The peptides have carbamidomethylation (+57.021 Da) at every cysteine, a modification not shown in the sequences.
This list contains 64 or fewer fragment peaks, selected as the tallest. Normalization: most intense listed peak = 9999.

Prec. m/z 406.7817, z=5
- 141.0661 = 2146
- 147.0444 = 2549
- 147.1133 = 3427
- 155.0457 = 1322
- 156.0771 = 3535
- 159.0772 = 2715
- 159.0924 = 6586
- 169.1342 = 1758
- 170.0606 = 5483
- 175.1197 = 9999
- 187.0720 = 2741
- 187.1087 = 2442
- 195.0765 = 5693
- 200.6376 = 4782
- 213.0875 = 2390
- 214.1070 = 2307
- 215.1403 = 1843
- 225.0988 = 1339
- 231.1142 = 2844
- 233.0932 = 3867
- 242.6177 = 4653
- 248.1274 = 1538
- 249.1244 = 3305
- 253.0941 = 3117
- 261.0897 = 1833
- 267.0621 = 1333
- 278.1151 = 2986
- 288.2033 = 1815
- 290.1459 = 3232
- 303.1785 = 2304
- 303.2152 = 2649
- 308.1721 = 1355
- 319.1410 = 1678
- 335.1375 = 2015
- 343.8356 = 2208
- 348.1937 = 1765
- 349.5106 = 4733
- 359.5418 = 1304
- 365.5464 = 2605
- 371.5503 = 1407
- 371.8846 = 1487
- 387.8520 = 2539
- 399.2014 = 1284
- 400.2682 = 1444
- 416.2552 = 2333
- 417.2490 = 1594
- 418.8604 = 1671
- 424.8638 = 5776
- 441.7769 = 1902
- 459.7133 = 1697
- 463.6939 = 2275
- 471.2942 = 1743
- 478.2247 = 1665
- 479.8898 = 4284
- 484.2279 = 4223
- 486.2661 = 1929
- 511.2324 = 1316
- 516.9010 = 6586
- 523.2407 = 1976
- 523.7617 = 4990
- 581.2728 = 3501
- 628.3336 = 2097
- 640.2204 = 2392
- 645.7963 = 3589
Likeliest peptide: YNGEEFEDKRYDGHDR (99%)
Mods: none
Formula: C86H120N26O32
Calculated monoisotopic mass: 2028.8562 Da
Backbone bonds with an ion: 11 of 15
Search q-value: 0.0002
Organism: Nematostella vectensis
Residues the ladder does not order: Y1-N2, R10-D12
Annotated peaks:
175.1197	y1
290.1459	y2
214.1070	y3 2+
484.2279	y4
242.6177	y4 2+
459.7133	y7 2+
523.7617	y8 2+
349.5106	y8 3+
581.2728	y9 2+
387.8520	y9 3+
645.7963	y10 2+
479.8898	y11 3+
278.1151	b2
335.1375	b3
261.0897	b2-NH3

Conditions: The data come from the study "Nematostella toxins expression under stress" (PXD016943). Sample origin: Nematostella vectensis. Recorded for this sample: material: whole polyps (3 females pooled); strain: North Carolina population; treatment: control (20 °C, normal conditions). The digest was prepared with trypsin. Spectra were recorded on Q Exactive using HCD fragmentation.